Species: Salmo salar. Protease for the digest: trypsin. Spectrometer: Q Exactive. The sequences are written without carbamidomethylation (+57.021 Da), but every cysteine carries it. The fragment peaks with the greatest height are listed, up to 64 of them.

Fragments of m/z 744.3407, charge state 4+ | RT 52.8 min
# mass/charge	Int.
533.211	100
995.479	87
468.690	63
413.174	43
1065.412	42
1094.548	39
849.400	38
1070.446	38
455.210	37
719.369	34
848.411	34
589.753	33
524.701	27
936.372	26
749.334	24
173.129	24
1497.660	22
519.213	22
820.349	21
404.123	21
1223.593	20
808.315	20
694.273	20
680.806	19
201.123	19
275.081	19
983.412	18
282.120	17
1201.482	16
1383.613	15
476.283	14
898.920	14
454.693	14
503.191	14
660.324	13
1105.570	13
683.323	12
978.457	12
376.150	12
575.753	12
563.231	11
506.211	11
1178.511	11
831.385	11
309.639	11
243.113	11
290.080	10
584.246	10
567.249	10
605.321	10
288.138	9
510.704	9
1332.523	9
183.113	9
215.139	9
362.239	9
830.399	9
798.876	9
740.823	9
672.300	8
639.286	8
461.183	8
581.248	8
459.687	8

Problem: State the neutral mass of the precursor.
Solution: By the relation M = (m/z − 1.00728) × 4, M is 2973.334 Da.

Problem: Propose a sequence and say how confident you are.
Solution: GSHSHGMGGQEIVTVNCEVFENENSKK
Est. probability: 99%

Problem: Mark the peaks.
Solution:
ion	m/z
internal VT-CO	173.129
internal VT-H2O	183.113
internal VT	201.123
internal NC	275.081
b3+	282.120
internal CE	290.080
y3+	362.239
b8++	376.150
internal NCE	404.123
b10-H2O++	459.687
b10++	468.690
y4+	476.283
internal VNCE	503.191
b5+	506.211
b11-NH3++	524.701
b11++	533.211
b6+	563.231
b12++	589.753
y5+	605.321
b13++	639.286
b14-H2O++	680.806
b7+	694.273
y6+	719.369
y12-NH3++	740.823
y12++	749.334
y13++	798.876
b9+	808.315
y7-H2O+	830.399
y7-NH3+	831.385
y7+	848.411
y14++	849.400
y15++	898.920
b10+	936.372
y8-NH3+	978.457
y8+	995.479
b11+	1065.412
y9+	1094.548
b12+	1178.511
y10+	1223.593
y11+	1383.613
y12+	1497.660